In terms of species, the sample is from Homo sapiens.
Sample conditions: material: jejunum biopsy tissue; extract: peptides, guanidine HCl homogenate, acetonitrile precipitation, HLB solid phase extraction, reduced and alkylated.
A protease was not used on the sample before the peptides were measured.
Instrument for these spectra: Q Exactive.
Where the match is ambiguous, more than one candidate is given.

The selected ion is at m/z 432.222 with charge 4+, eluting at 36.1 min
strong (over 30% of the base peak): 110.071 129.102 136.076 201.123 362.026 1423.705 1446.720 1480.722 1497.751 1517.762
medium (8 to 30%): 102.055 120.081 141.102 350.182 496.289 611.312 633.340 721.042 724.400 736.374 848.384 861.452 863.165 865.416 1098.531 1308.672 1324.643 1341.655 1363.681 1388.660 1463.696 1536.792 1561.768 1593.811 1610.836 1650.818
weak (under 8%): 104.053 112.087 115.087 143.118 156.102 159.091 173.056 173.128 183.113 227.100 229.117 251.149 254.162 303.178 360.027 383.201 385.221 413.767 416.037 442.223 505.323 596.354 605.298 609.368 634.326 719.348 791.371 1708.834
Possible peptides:
#1 DIRPEIHENYRING, confident, 99%
Calculated mass: 1724.8594 Da
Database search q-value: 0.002
Taxon: Homo sapiens
Residues whose order the peaks leave open: P4-E5, N9-R11
What each peak is: immonium E 102.055, immonium H 110.071, immonium R-NH3 112.087, immonium Y 136.076, y2-NH3+ 173.056, a2+ 201.123, int. PE 227.100, b2+ 229.117, int. IH 251.149, int. RP 254.162, int. RPE 383.201, b3+ 385.221, int. IRPE 496.289, y5-NH3+ 605.298, b5+ 611.312, y6-NH3+ 719.348, b6+ 724.400, y6+ 736.374, y7-NH3+ 848.384, b7+ 861.452, y7+ 865.416, y9-NH3+ 1098.531, y11-NH3+ 1324.643, y11+ 1341.655, b11+ 1423.705, y12-NH3+ 1480.722, y12+ 1497.751, b12+ 1536.792, y13-NH3+ 1593.811, y13+ 1610.836, b13+ 1650.818